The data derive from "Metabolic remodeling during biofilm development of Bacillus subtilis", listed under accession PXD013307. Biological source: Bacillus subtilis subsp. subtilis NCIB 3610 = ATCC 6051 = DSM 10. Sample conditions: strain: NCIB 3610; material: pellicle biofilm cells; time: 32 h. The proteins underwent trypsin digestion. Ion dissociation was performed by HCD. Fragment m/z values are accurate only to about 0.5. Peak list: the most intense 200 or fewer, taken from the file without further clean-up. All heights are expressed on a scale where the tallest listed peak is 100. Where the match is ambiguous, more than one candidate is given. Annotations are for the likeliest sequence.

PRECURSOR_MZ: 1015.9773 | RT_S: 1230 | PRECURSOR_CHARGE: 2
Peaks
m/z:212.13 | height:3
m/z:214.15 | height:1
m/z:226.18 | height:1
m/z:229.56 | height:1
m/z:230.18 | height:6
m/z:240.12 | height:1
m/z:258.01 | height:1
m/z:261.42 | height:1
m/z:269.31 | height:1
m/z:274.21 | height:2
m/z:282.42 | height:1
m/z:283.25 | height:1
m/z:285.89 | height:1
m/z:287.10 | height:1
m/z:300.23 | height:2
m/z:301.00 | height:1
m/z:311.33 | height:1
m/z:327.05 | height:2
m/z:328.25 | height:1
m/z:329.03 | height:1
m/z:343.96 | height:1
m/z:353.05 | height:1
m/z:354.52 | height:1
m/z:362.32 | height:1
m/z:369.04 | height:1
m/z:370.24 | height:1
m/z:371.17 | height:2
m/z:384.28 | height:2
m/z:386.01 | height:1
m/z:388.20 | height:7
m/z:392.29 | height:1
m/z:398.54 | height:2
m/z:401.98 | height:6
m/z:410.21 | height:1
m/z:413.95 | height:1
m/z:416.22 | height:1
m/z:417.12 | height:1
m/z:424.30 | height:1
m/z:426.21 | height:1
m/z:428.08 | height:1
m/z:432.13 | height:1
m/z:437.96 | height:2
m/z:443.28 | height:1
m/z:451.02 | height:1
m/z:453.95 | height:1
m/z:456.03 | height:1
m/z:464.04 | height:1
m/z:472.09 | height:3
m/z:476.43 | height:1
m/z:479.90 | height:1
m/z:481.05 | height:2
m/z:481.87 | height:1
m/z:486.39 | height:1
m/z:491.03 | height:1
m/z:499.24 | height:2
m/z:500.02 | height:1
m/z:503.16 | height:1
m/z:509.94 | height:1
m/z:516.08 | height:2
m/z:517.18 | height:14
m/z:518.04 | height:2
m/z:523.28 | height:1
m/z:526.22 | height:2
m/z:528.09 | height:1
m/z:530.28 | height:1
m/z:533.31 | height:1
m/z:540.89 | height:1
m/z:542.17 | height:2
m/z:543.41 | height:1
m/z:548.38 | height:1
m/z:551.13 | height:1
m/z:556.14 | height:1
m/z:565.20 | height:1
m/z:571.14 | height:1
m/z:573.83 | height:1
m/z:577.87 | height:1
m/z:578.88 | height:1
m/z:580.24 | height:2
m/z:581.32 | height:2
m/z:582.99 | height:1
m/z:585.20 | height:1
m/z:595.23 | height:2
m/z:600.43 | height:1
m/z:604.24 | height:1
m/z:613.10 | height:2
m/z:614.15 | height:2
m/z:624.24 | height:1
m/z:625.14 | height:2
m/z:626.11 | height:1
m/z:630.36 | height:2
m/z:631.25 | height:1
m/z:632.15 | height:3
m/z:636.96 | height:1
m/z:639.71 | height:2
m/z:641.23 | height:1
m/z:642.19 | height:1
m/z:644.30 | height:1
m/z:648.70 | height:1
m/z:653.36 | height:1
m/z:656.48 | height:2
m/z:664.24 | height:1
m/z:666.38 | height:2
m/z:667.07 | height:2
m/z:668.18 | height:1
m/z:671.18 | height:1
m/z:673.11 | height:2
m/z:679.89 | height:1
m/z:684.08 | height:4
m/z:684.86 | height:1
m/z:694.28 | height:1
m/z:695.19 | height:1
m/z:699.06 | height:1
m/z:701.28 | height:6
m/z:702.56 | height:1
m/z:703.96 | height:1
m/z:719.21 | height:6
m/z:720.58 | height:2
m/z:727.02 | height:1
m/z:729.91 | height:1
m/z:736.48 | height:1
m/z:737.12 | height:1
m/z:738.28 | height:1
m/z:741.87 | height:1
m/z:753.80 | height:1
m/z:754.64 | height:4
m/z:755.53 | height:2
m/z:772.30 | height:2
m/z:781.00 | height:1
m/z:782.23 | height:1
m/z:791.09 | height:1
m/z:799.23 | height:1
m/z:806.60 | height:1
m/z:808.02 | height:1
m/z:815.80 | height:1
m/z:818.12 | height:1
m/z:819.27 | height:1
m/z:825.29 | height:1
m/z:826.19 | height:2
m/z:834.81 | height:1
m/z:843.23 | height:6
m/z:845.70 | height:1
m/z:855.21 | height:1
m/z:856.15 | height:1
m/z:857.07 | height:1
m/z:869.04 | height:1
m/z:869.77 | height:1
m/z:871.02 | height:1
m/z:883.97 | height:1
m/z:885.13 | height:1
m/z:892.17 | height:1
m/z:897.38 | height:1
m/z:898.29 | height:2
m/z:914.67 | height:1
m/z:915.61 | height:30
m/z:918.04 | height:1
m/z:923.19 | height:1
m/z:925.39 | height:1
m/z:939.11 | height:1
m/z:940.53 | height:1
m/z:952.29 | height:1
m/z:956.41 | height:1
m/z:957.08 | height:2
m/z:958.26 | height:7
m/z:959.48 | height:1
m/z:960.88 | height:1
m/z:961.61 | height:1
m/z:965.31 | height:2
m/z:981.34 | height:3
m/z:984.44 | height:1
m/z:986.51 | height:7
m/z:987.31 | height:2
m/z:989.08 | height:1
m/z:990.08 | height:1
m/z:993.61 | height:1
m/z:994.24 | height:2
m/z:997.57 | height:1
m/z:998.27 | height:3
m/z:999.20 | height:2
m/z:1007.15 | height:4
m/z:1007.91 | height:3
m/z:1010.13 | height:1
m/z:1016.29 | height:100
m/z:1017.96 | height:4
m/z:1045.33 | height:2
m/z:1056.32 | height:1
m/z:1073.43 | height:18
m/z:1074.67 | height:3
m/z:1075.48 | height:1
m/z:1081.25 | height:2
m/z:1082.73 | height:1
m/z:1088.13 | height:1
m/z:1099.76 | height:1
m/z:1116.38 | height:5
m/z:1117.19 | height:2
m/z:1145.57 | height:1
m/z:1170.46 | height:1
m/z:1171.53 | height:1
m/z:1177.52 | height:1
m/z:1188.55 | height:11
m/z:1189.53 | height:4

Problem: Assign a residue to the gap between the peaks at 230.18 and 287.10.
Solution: The step is 56.92; glycine (G) has residue mass 57.02 and matches it.

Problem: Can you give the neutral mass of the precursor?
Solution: Mass (neutral) 2029.940 Da, computed as (m/z − 1.00728) × 2.

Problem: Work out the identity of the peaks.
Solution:
212.13	b2-H2O+
230.18	b2+
287.10	b3+
388.20	y3+
401.98	b4+
516.08	b5+
517.18	y4+
518.04	y4+ 13C
632.15	y5+
684.08	b7-NH3+
701.28	b7+
719.21	y6+
772.30	b8+
825.29	b9-H2O+
843.23	b9+
915.61	y8+
958.26	b10+
986.51	y9+
1007.15	prec-H2O++
1045.33	b11+
1073.43	y10+
1116.38	b12+
1117.19	b12+ 13C
1188.55	y11+
1189.53	y11+ 13C

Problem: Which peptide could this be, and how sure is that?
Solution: TKGDNNAAADSAPVSDENVR (high, 99%)

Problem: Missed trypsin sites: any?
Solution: 1 in total, after K2.

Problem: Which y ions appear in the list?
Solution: y3, y4, y5, y6, y8, y9, y10 and y11.

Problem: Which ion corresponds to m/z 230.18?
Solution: Peak at m/z 230.18, assigned b2+: the first 2 residues (TK), charge 1+.